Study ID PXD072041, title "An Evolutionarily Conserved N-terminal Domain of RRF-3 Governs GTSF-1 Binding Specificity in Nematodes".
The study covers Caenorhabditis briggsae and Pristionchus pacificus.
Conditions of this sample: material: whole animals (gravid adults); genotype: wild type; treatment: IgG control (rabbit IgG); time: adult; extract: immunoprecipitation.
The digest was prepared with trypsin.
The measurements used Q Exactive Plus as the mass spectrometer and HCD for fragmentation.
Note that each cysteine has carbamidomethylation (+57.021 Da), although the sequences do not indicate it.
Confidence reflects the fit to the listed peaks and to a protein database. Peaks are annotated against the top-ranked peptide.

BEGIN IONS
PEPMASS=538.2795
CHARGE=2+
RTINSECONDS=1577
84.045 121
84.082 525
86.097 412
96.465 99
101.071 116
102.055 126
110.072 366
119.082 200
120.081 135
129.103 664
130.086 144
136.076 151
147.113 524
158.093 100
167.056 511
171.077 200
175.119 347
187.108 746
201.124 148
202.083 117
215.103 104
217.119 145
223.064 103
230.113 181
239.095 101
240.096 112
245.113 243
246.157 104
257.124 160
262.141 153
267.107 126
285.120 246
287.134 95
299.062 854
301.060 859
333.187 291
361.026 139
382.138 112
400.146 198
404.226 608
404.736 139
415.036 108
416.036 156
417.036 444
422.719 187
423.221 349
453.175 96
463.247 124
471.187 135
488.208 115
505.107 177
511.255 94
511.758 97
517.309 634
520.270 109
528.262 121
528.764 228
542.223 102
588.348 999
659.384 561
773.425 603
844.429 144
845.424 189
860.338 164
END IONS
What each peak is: 86.097 imm(L/I); 158.093 y1-17; 175.119 y1; 202.083 b3; 230.113 int ASA; 246.157 y2; 257.124 int NAA; 285.120 b4-18; 287.134 int TNA; 333.187 y3; 400.146 b5-17; 404.226 y4; 471.187 b6-17; 488.208 b6; 517.309 y5; 542.223 b7-17; 588.348 y6; 659.384 y7; 773.425 y8
Top hit: GGSTNAALASAR
How sure: 0.99
Mods: none
Elemental formula: C42H74N16O17
Calculated monoisotopic mass: 1074.5418 Da
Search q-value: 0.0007
Protein match: E3 ubiquitin-protein ligase (WBGene00091716, A0A2A6C3I4)
Protein's organism: Pristionchus pacificus
Order not shown by the fragments: G1-S3